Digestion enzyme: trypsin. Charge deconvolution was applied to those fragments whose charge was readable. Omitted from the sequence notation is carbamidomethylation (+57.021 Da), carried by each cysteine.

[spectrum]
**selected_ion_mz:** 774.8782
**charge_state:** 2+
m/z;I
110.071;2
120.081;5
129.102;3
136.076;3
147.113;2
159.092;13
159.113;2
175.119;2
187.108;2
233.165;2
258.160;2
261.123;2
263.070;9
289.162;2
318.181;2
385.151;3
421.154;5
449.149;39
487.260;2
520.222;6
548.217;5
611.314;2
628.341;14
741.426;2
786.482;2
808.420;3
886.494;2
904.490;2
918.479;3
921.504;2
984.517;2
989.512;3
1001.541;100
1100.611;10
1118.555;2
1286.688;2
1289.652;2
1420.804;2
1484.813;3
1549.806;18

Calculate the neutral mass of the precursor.
The calculation (m/z − 1.00728) × 2 returns 1547.742 Da.

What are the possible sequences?
M(ox)DWVPYIPLENR
Estimated confidence: secure, 99%
Other possibilities: -

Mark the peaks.
y8: 1001.541
b3: 449.149
y5: 628.341
imm. W: 159.092
y9: 1100.611
b2: 263.070
a4: 520.222
b4: 548.217
a3: 421.154
imm. Y: 136.076
b3-CH4SO: 385.151
y2: 289.162
y1: 175.119
y10: 1286.688
y5-NH3: 611.314
y6: 741.426
y8-NH3: 984.517
y7: 904.490
internal-PY: 261.123

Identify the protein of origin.
Uncharacterized protein LOC104235063 (LOC104235063, A0A1U7XBM4, Nicotiana sylvestris), residues 209 to 220 (shared; other genes: 2).

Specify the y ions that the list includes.
y1, y2, y5, y6, y7, y8, y9 and y10.